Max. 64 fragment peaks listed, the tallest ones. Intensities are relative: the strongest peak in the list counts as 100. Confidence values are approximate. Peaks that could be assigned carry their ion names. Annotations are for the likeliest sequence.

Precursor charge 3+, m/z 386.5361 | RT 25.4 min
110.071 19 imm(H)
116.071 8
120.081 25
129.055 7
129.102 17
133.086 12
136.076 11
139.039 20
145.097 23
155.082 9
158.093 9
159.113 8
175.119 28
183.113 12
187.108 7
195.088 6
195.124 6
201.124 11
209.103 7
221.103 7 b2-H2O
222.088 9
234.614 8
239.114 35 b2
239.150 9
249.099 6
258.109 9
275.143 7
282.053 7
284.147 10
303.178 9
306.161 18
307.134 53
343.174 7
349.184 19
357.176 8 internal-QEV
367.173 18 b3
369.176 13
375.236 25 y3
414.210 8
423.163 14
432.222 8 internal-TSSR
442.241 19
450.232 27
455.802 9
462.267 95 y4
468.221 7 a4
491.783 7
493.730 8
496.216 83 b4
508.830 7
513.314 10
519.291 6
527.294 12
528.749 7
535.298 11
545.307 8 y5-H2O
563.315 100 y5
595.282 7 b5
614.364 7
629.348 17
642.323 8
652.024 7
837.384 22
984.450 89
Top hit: THQEVTSSRL
Confidence: 99%
Mods: none | Elemental formula: C47H80N16O18 | Calculated mass: 1156.5836 Da | Precursor error: +2.4 ppm | Matched intensity: 37% | Bond coverage: 6 of 9 | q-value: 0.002 | Protein: WASH complex subunit 5 (WASHC5, Q12768) | Position in protein: 851-860 | Protein's organism: Homo sapiens

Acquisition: Organism: Homo sapiens. Sample details: material: primary tumor tissue (colon); clinical group: colorectal adenocarcinoma; extract: HLA class I peptides (W6/32 immunoprecipitation). The samples were not digested with a protease. The mass spectrometer was Orbitrap Ascend.